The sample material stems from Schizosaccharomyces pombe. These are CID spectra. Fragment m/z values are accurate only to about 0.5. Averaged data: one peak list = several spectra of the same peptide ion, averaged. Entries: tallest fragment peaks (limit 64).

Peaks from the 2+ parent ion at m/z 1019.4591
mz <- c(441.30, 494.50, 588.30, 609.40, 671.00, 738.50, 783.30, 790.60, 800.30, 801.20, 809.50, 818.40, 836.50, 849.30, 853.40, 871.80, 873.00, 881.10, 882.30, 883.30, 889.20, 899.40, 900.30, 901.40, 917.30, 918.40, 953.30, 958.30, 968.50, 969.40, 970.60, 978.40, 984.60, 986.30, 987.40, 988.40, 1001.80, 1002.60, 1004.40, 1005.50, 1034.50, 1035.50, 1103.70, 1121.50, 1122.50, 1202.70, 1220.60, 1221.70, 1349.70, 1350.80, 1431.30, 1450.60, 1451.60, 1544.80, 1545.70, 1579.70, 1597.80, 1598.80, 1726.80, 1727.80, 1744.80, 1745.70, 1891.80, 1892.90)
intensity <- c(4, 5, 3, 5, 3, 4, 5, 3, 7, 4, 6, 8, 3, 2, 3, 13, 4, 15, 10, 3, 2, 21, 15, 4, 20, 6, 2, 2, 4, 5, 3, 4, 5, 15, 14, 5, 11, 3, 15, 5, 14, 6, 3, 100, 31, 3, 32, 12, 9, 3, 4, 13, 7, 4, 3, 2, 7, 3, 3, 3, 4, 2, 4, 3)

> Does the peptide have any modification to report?
Yes, oxidation on M4.

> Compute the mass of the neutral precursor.
2036.904 Da = 2 × (m/z − 1.00728).

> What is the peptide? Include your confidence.
NYYM(ox)TEVSPQAEDSIFK
How sure: 0.99

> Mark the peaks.
441.30 (b3); 494.50 (y4); 588.30 (b4); 609.40 (y5); 738.50 (y6); 800.30 (b6-18); 809.50 (y7); 818.40 (b6); 871.80 (y15-18^2); 881.10 (y15^2); 899.40 (b7-18); 917.30 (b7); 918.40 (b7 13C); 986.30 (b8-18); 1004.40 (b8); 1005.50 (b8 13C); 1034.50 (y9); 1035.50 (y9 13C); 1121.50 (y10); 1122.50 (y10 13C); 1202.70 (y11-18); 1220.60 (y11); 1221.70 (y11 13C); 1349.70 (y12); 1350.80 (y12 13C); 1450.60 (y13); 1451.60 (y13 13C); 1544.80 (b13); 1545.70 (b13 13C); 1579.70 (y14-18); 1597.80 (y14); 1598.80 (y14 13C); 1726.80 (b15-18); 1744.80 (b15); 1745.70 (b15 13C); 1891.80 (b16); 1892.90 (b16 13C)

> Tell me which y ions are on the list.
y4, y5, y6, y7, y9, y10, y11, y12, y13, y14 and y15.

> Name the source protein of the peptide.
Uncharacterized protein C1039.02 (SPAC1039.02, Q9US39), residues 390 to 406.